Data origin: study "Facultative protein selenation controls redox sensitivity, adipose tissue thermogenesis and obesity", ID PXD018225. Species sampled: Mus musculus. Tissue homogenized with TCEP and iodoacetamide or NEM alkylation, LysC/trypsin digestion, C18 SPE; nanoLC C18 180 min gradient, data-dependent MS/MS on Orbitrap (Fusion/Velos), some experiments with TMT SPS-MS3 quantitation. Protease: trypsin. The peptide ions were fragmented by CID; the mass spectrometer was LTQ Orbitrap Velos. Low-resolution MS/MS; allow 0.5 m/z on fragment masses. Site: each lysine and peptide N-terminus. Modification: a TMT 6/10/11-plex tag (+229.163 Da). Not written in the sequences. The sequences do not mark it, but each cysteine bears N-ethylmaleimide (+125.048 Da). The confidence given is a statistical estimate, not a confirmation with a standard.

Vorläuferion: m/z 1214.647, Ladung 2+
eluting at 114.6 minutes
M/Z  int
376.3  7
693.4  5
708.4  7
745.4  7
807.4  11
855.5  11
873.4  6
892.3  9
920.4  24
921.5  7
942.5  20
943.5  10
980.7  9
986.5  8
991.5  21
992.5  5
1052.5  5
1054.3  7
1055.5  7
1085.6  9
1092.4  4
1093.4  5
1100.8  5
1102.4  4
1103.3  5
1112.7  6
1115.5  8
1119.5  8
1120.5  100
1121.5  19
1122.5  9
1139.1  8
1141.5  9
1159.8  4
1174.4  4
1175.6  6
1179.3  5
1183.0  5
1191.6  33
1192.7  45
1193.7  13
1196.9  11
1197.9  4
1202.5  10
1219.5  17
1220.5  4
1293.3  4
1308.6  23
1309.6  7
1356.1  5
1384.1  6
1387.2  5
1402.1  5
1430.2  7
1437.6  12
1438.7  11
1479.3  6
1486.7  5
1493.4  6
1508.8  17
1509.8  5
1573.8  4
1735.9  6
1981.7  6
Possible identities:
1. SMMNGGLAEVPGLSFNFAK (99%)
Modified residues: only the fixed ones
Elemental formula: C103[13C]8H176N24[15N]2O30S2
Monoisotopic mass: 2427.2696 Da
Share of listed intensity explained: 71%
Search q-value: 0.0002
Protein: Peroxisomal multifunctional enzyme type 2 (Hsd17b4, P51660)
Location: 384-402
Order not fixed by the main ion series: S1-N4, N16-A18
Assignments: 376.3 [y1 +K], 708.4 [y4 +NFA], 855.5 [y5 +F], 942.5 [y6 +S], 1055.5 [y7 +L], 1112.7 [y8 +G], 1308.6 [y10 +VP], 1437.6 [y11 +E], 1508.8 [y12 +A], 1735.9 [y15 +GGL], 693.4 [b4], 807.4 [b6 +GG], 920.4 [b7 +L], 991.5 [b8 +A], 1120.5 [b9 +E], 1219.5 [b10 +V], 1486.7 [b13 +PGL], 1573.8 [b14 +S], 1192.7 [y9-NH3], 1102.4 [b9-H2O], 1202.5 [b10-NH3], 892.3 [a7], 1092.4 [a9], 1191.6 [a10 or y9-H2O], 921.5 [b7 13C], 943.5 [y6 13C], 992.5 [b8 13C], 1121.5 [b9 13C], 1193.7 [y9-NH3 13C], 1220.5 [b10 13C], 1309.6 [y10 13C], 1438.7 [y11 13C], 1509.8 [y12 13C]